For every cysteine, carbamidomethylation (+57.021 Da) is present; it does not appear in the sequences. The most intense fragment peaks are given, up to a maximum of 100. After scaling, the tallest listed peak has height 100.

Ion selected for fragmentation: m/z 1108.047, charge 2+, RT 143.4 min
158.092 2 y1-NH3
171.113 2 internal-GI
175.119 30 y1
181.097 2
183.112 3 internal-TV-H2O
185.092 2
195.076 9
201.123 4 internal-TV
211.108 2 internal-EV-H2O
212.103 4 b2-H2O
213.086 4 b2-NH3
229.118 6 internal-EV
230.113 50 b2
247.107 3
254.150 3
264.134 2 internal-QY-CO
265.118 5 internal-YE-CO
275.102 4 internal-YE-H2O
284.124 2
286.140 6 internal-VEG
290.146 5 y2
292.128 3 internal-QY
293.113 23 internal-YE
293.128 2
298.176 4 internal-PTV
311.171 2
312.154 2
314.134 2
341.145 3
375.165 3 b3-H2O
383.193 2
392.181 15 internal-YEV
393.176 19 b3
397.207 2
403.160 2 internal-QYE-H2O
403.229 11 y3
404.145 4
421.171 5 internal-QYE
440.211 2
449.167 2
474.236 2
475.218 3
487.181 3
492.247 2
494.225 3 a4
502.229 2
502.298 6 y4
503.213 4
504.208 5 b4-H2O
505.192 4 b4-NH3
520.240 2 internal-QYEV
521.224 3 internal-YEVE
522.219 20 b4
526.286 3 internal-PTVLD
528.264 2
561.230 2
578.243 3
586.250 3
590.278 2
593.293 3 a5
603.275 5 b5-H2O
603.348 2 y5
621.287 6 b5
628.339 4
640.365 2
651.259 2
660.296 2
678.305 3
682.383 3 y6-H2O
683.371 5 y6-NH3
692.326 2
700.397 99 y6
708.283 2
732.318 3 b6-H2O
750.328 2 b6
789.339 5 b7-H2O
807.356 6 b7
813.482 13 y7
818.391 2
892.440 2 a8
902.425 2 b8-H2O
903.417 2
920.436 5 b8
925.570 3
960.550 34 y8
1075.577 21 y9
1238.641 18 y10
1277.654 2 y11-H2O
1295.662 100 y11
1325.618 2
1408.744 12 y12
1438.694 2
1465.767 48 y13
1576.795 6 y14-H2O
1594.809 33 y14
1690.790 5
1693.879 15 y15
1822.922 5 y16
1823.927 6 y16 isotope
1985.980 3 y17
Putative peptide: TQYEVEGIGYDFIPTVLDR, probability 99%
PTMs: none; Chemical formula: C101H151N23O33; Calculated monoisotopic mass: 2214.0845 Da; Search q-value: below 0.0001; Protein: Cystathionine beta-synthase (LOC127378551, A0A8C4F3S7); Residues: 328-346; Observed mass: 2214.079 Da; Residues the ladder does not order: T1-Q2

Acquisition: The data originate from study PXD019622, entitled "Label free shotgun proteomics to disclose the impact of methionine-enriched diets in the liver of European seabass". Source organism: Dicentrarchus labrax. European seabass juveniles were fed plant-based diets with four dietary methionine levels (0.77%, 1%, 1.36% and 1.66% w/w; 1% is the reference diet) for 85 days in triplicate tanks. Liver proteomes of three fish per tank (nine per diet) were compared by label-free shotgun proteomics to assess the hepatic response to methionine supplementation. The sample: material: liver; time: 85 days of feeding. The proteins were cleaved with trypsin. Instrument for these spectra: Q Exactive.